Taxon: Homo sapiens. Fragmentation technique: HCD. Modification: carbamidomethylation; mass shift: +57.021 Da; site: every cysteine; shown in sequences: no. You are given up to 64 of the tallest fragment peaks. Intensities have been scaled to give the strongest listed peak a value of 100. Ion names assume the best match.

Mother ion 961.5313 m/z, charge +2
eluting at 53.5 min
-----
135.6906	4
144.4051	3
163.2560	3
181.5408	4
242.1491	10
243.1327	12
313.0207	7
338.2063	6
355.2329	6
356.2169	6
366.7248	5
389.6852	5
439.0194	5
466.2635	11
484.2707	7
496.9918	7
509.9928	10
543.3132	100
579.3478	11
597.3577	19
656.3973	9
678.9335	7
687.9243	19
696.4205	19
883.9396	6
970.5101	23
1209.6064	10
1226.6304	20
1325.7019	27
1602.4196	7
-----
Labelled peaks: y5 at 543.3132; y6 at 656.3973; y9 at 970.5101; y11 at 1226.6304; y12 at 1325.7019; b2 at 243.1327; b3 at 356.2169; b4 at 484.2707; b5 at 597.3577; b6 at 696.4205; y11-17 at 1209.6064; b3-18 at 338.2063; b4-18 at 466.2635; b5-18 at 579.3478; LQ internal at 242.1491; LLQ internal at 355.2329
Putative peptide: Q(deam)LLQLVQQGQELPGLEK
Estimated confidence: fairly confident, 90%
Other candidates: QLLQ(deam)LVQQGQELPGLEK (doubtful, 10%)
Mods: deamidation on Q1
Molecular formula: C85H144N22O28
Monoisotopic mass: 1921.0520 Da
Matched intensity: 76%
Species: Homo sapiens
Measured neutral mass: 1921.048 Da
Order taken from the database: Q1-L2, G9-E11, P13-K17